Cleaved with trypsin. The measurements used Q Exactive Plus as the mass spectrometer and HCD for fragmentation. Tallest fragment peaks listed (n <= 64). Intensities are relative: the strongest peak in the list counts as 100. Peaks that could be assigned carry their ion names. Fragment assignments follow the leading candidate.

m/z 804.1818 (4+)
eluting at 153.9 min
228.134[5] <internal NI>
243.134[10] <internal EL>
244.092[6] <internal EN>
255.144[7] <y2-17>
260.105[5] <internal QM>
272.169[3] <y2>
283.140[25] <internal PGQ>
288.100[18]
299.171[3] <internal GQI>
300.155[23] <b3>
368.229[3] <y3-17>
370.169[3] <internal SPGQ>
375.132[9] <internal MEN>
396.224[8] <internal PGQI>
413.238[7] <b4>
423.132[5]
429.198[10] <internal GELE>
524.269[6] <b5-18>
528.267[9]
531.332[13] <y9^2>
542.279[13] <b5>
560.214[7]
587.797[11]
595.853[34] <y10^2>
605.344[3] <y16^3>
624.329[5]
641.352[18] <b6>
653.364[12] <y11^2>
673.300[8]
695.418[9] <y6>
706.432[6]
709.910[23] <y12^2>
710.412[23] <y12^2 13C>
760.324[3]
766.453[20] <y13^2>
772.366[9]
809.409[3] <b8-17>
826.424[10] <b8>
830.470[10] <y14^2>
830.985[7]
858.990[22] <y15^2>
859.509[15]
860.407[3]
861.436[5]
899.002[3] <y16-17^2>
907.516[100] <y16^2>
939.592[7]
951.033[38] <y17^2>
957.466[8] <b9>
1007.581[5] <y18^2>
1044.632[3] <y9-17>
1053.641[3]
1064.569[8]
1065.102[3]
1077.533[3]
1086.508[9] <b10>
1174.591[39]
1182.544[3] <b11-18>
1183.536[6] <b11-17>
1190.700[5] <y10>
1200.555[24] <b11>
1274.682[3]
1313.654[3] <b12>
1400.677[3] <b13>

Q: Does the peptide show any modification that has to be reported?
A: No, none to report.

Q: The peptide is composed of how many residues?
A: 29 amino acid residues.

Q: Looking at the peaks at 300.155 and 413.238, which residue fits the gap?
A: Gap 113.083: leucine or isoleucine (L/I), residue mass 113.084.

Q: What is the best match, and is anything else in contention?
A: IGELEVGQMENISPGQIIDEPIRPVNIPR (0.99)